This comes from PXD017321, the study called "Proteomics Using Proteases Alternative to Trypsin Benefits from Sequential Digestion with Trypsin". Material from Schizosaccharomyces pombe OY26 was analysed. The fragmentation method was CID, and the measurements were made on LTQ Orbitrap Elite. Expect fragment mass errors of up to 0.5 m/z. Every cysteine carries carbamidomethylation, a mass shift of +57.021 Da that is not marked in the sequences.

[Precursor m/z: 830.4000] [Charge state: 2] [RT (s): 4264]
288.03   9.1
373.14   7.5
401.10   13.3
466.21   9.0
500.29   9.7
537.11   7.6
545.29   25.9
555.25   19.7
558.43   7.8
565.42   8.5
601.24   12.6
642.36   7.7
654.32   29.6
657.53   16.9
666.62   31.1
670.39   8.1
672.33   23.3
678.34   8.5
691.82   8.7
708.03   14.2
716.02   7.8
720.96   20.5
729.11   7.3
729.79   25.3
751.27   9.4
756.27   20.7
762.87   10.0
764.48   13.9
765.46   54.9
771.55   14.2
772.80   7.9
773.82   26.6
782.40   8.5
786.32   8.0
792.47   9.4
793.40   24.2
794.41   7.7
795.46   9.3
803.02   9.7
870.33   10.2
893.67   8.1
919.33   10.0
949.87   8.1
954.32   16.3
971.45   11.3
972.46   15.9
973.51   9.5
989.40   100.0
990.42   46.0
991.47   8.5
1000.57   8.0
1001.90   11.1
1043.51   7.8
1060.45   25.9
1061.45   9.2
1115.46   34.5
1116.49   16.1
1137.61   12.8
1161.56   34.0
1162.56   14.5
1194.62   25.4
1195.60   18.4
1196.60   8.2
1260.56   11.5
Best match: DGGVHGFARSMPTSGAI (0.99)
Modified residues: none
Formula: C70H110N22O23S
Monoisotopic mass: 1658.7835 Da
Share of listed intensity explained: 24%
Backbone bonds with an ion: 7 of 16
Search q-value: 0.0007
Protein match: Phosphoglucomutase (SPBC32F12.10, O74374)
Protein's organism: Schizosaccharomyces pombe
Measured neutral mass: 1658.785 Da
Identified fragments:
466.21  b5
545.29  y6
558.43  b11^2
642.36  a7
657.53  b13^2 or y13-H2O^2
666.62  y13^2
670.39  b7
716.02  y14^2
919.33  y9
972.46  y10-H2O
973.51  y10-H2O+i
1115.46  b11
1116.49  b11+i
1137.61  y11
1194.62  y12
1195.60  y12+i